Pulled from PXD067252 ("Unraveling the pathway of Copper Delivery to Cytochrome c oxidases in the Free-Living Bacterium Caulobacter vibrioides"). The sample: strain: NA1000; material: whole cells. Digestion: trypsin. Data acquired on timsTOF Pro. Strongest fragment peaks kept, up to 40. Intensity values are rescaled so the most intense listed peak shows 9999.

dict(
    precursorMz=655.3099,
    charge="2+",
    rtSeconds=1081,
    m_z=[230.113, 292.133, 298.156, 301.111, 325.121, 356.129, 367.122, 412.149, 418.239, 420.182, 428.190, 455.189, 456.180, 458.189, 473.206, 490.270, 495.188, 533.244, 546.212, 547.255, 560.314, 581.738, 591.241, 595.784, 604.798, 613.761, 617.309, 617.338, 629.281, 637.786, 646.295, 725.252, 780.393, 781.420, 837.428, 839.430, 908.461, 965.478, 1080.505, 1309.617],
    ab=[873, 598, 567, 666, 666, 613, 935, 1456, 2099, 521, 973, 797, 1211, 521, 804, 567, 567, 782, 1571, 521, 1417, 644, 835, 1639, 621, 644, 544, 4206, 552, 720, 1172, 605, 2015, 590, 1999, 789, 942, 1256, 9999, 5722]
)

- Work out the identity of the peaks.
  418.239 y4, 560.314 y6, 617.338 y7, 780.393 y8, 837.428 y9, 908.461 y10, 965.478 y11, 1080.505 y12, 230.113 b2, 473.206 b5, 595.784 y13-H2O 2+, 455.189 b5-H2O, 456.180 b5-NH3, 646.295 precursor-H2O 2+, 1309.617 precursor

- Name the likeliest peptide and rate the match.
  #1 TQN(deam)GAGYGAAGVSR: 99%

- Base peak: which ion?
  That's y12 at m/z 1080.505, in other words the last 12 residues (NGAGYGAAGVSR), charge 1+.